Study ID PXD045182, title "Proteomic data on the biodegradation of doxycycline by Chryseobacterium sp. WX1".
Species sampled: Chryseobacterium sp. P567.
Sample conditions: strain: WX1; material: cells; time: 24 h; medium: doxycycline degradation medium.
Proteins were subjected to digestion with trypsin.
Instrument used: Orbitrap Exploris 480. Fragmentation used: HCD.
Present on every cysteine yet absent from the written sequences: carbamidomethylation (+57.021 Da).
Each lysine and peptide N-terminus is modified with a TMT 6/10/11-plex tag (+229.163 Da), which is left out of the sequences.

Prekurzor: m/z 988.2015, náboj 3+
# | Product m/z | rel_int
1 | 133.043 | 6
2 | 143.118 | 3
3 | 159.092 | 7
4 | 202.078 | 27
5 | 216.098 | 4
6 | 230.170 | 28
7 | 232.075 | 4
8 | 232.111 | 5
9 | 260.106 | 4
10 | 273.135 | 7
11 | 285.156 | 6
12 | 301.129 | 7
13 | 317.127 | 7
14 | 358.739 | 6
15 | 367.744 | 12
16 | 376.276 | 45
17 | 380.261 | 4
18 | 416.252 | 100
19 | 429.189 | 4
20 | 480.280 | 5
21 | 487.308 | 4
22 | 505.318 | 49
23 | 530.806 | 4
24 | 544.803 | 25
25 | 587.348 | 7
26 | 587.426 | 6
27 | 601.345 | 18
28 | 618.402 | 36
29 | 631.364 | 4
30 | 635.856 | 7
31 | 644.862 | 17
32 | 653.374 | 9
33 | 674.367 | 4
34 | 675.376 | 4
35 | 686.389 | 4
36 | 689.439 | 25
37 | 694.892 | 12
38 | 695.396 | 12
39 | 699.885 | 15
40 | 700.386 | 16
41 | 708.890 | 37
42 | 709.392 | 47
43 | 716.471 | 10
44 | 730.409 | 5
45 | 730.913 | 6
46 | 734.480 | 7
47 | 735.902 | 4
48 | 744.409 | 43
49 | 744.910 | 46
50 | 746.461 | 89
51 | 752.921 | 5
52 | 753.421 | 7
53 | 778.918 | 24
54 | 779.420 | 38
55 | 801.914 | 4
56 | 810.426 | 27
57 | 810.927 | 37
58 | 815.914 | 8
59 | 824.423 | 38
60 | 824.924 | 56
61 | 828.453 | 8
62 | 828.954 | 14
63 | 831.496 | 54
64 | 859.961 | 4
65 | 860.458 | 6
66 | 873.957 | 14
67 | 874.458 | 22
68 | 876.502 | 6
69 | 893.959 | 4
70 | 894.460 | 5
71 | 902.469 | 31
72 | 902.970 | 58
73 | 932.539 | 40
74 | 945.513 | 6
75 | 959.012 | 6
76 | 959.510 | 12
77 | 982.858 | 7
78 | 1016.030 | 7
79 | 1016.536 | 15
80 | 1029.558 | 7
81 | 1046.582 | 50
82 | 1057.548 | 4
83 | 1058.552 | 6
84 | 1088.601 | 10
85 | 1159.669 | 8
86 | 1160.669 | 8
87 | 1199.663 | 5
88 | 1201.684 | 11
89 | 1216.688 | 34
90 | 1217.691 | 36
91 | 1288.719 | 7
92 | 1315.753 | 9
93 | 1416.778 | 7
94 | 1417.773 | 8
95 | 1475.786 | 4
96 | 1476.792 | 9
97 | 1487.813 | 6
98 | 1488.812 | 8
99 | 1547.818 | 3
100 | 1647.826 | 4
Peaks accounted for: 133.043 = C(cam) immonium | 159.092 = W immonium | 216.098 = int(SQ) | 230.170 = cleaved tag | 232.075 = int(AC) | 232.111 = int(CV-CO) | 260.106 = int(CV) | 273.135 = int(NW-CO) | 285.156 = int(GIN) | 301.129 = int(NW) | 317.127 = int(CVG) | 358.739 = b2²⁺ | 376.276 = y1 | 416.252 = b3²⁺ | 429.189 = int(NWGA) | 480.280 = b5²⁺ | 487.308 = y2-H2O | 505.318 = y2 | 544.803 = b6²⁺ | 587.426 = b1 | 601.345 = b7²⁺ | 618.402 = y3 | 635.856 = b8-H2O²⁺ | 644.862 = b8²⁺ | 689.439 = y4 | 699.885 = b9-H2O²⁺ | 700.386 = b9-H2O²⁺ M+1 | 708.890 = b9²⁺ | 709.392 = b9²⁺ M+1 | 716.471 = b2 | 735.902 = b10-NH3²⁺ | 744.409 = b10²⁺ | 744.910 = b10²⁺ M+1 | 746.461 = y5 | 815.914 = b11-NH3²⁺ | 824.423 = b11²⁺ | 824.924 = b11²⁺ M+1 | 831.496 = b3 | 873.957 = b12²⁺ | 874.458 = b12²⁺ M+1 | 893.959 = b13-NH3²⁺ | 894.460 = b13-NH3²⁺ M+1 | 902.469 = b13²⁺ | 902.970 = b13²⁺ M+1 | 932.539 = y6 | 959.012 = b14²⁺ | 959.510 = b14²⁺ M+1 | 1016.030 = b15²⁺ | 1016.536 = b15²⁺ M+1 | 1029.558 = y7-NH3 | 1046.582 = y7 | 1057.548 = y18-H2O²⁺ | 1088.601 = b6 | 1159.669 = y8 | 1160.669 = y8 M+1 | 1199.663 = y9-NH3 | 1201.684 = b7 | 1216.688 = y9 | 1217.691 = y9 M+1 | 1288.719 = b8 | 1315.753 = y10 | 1416.778 = b9 | 1417.773 = b9 M+1 | 1475.786 = y11 | 1487.813 = b10 | 1488.812 = b10 M+1
Putative peptide: KEN[Deamidated]GAELSQACVGINWGAIEK
Confidence in the match: 99%
Other contenders: none found
Calculated mass: 2961.5838 Da
Precursor error: -0.4 ppm
Share of listed intensity explained: 80%
Backbone bonds with an ion: 19 of 20
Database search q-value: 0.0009
Measured neutral mass: 2961.583 Da
Order not shown by the fragments: G4-A5